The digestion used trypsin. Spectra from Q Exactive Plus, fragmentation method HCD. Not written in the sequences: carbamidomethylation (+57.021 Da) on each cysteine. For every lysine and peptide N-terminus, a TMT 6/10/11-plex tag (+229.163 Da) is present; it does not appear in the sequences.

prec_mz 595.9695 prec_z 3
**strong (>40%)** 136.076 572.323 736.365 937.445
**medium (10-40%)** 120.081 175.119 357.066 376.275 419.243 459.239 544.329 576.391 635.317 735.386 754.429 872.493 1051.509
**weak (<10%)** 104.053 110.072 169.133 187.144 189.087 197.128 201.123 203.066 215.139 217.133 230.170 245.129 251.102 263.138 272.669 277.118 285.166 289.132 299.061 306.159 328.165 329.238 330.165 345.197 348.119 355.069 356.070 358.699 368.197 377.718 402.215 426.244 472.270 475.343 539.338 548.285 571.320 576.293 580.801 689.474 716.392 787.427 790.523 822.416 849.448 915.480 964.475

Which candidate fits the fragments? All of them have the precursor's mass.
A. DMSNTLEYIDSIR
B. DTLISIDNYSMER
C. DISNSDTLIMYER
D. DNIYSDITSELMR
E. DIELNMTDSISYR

D

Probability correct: 0.99
Fragment ions:
136.076 imm Y
572.323 b3
736.365 y6
937.445 b6
635.317 y5
459.239 b2
175.119 y1
544.329 a3
735.386 b4
419.243 y3
1051.509 y9
548.285 y4
230.170 intact tag
849.448 y7
964.475 y8
306.159 y2
215.139 internal-IT
289.132 y2-NH3
822.416 b5
203.066 internal-SD
330.165 internal-DIT
345.197 b1
187.144 internal-IT-CO
104.053 imm M
197.128 internal-IT-H2O
189.087 internal-TS
251.102 internal-YS
402.215 y3-NH3